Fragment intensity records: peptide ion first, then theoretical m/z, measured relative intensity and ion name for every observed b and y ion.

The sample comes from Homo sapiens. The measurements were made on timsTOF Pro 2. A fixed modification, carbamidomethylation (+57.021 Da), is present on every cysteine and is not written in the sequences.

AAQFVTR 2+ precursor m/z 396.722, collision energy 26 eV
271.1401 9 b3
276.1666 13 y2
375.2350 40 y3
418.2085 5 b4
522.3035 100 y4
650.3621 63 y5
721.3992 14 y6

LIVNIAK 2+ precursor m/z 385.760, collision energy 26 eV
227.1754 18 b2
326.2438 14 b3
331.2340 30 y3
440.2867 21 b4
445.2769 47 y4
544.3453 100 y5
657.4294 38 y6

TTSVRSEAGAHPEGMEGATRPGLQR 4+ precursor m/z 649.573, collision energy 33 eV
381.1931 15 b7^2
473.2831 25 y4
570.3358 34 y5
608.3168 28 y11^2
636.8275 15 y12^2
662.3180 13 b13^2
690.8287 37 b14^2
701.3488 71 y13^2
749.8752 100 y14^2
756.3490 42 b15^2
761.3788 15 b7
818.4047 25 y15^2
820.8703 35 b16^2
882.4339 33 y17^2
889.4374 7 b9
935.4234 37 b19^2
960.4745 50 b10
1097.5334 23 b11

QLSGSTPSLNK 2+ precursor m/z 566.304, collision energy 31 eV
374.2398 37 y3
461.2718 63 y4
558.3246 100 y5
659.3723 40 y6
746.4043 26 y7
803.4258 69 y8
890.4578 46 y9

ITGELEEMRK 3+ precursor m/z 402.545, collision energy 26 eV
215.1390 28 b2
303.2139 33 y2
401.2031 29 b4
403.2155 29 y6^2
434.2544 13 y3
467.7368 27 y7^2
496.2475 14 y8^2
514.2872 12 b5
546.7713 20 y9^2
563.2970 100 y4
643.3297 29 b6
692.3396 60 y5
772.3723 10 b7
805.4236 29 y6
934.4662 16 y7
991.4877 40 y8

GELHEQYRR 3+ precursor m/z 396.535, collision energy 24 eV
311.6746 100 y4^2
331.2201 16 y2
376.1959 72 y5^2
437.2143 45 b4
444.7254 61 y6^2
494.2834 54 y3
501.2674 99 y7^2
751.3846 39 y5

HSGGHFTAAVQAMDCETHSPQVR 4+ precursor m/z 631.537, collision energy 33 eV
339.1411 26 b4
362.6617 50 b7^2
398.1803 20 b8^2
412.7223 4 y7^2
433.6988 47 b9^2
476.2000 34 b5
483.2330 25 b10^2
499.2987 25 y4
557.2589 25 y9^2
582.7809 27 b12^2
586.3307 100 y5
614.7724 62 y10^2
623.2685 30 b6
680.2927 30 y11^2
715.8112 35 y12^2
723.3896 50 y6
779.8405 40 y13^2
795.3533 46 b8
824.4373 17 y7
829.3747 36 y14^2
866.3904 19 b9
900.4118 38 y16^2
953.4799 22 y8
965.4588 32 b10
1113.5106 18 y9
1228.5375 9 y10

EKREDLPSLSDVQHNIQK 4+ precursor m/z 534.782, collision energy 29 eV
275.1714 93 y2
386.2034 48 b6^2
388.2554 37 y3
414.2459 66 b3
434.7298 64 b7^2
491.2592 51 y8^2
502.2984 18 y4
534.7753 100 y9^2
534.7878 44 b9^2
543.2885 23 b4
634.8333 59 y11^2
639.3573 11 y5
658.3155 36 b5
683.3597 33 y12^2
771.3995 43 b6
817.9103 61 b14^2
866.4843 29 y7
931.4738 64 b16^2
1068.5432 16 y9
1068.5684 28 b9
1181.6273 17 y10

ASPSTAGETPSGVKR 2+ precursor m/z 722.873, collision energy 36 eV
572.2675 100 b7
643.3886 80 y6
744.4363 100 y7
802.3577 65 b9
873.4789 37 y8
930.5003 77 y9
1001.5374 61 y10
1102.5851 88 y11
1189.6172 55 y12

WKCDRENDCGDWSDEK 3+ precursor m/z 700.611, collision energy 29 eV
276.1554 39 y2
315.1815 66 b2
391.1823 26 y3
475.2122 20 b3
478.2144 29 y4
552.7300 30 b8^2
556.2035 13 y9^2
590.2391 25 b4
613.2249 19 y10^2
632.7453 39 b9^2
661.2560 43 b10^2
664.2937 20 y5
718.7695 26 b11^2
755.7968 44 y12^2
779.3206 19 y6
813.3102 72 y13^2
836.3421 28 y7
855.3252 25 b13^2
893.3256 100 y14^2
912.8387 27 b14^2
957.3730 37 y15^2
977.3600 35 b15^2
996.3727 28 y8
1104.4528 9 b8
1111.3997 8 y9
1354.4852 4 y11
1510.5863 15 y12

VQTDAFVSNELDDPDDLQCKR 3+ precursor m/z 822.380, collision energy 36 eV
444.2089 14 b4
516.2505 100 y8^2
591.3032 86 y4
704.3872 48 y5
809.3623 78 y13^2
819.4141 88 y6
852.8783 79 y14^2
902.4125 93 y15^2
975.9467 74 y16^2
1031.4939 64 y8
1119.5026 66 y19^2
1146.5208 49 y9
1503.6744 61 y12

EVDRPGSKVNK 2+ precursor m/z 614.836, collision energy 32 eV
500.2463 100 b4
597.2991 96 b5
654.3206 40 b6
729.4254 32 y7
741.3526 42 b7
869.4476 50 b8
885.5265 36 y8
968.5160 43 b9
1082.5588 84 b10

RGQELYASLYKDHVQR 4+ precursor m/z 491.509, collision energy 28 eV
214.1299 13 b2
303.1775 40 y2
342.1884 48 b3
391.7170 65 y6^2
402.2459 38 y3
453.2274 29 b8^2
471.2310 69 b4
473.2487 49 y7^2
539.3049 51 y4
573.3067 54 y9^2
584.3151 100 b5
608.8253 19 y10^2
654.3318 43 y5
655.3486 28 b11^2
690.3569 44 y11^2
747.3784 75 b6
782.4268 29 y6
945.4901 45 y7
1018.5316 5 b9
1145.6062 26 y9